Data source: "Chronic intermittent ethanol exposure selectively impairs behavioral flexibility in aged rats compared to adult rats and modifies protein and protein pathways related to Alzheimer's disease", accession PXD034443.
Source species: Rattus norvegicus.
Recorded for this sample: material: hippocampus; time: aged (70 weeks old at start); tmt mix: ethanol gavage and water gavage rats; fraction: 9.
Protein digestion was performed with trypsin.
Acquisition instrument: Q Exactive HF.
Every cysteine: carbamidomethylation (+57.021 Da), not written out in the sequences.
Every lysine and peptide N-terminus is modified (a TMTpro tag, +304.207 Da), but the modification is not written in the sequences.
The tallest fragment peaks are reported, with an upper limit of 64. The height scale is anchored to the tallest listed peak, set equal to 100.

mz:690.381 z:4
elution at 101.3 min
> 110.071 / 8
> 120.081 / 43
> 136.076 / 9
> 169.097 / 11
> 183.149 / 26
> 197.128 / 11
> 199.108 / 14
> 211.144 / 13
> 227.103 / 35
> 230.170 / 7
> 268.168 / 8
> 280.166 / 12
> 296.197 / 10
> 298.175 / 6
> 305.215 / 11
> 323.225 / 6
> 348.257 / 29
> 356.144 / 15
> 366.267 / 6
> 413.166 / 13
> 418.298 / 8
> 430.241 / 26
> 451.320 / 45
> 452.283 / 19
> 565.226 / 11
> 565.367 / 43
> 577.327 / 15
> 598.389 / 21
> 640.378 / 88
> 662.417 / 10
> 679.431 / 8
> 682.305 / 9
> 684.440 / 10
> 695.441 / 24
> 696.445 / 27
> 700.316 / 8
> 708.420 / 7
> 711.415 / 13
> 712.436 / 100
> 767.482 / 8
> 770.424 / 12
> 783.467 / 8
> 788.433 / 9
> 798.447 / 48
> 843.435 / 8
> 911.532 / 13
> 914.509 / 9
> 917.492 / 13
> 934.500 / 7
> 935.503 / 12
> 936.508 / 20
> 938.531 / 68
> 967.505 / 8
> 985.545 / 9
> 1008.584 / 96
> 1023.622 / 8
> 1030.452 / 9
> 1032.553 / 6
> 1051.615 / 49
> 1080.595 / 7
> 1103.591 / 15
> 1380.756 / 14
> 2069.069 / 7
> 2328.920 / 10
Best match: FLFPELPEEGSTVPLSAPLPTGR - secure
PTMs: only the fixed ones
Formula: C122[13C]7H201N27[15N]2O37
Theoretical neutral mass: 2757.4914 Da
Explained intensity: 63%
Bonds covered: 11 of 22
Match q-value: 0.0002
Protein: Alsin (Als2, P0C5Y8)
Residues the ladder does not order: P4-E5, P7-V13, P18-L19, P20-R23
Ions assigned:
  120.08 imm(F)
  169.10 internal AP
  183.15 internal LP-28
  197.13 internal VP
  199.11 internal PT
  211.14 internal LP
  227.10 internal PE
  280.17 internal TVP-18
  298.18 internal TVP
  305.22 cleaved tag
  356.14 internal PEE
  413.17 internal PEEG
  430.24 y(4)
  452.28 b(1)
  565.37 b(2)
  640.38 y(6)
  684.44 a(3)
  711.42 y(7)
  712.44 b(3)
  798.45 y(8)
  911.53 y(9)
  938.53 b(5)
  1008.58 y(10)
  1023.62 a(6)
  1051.62 b(6)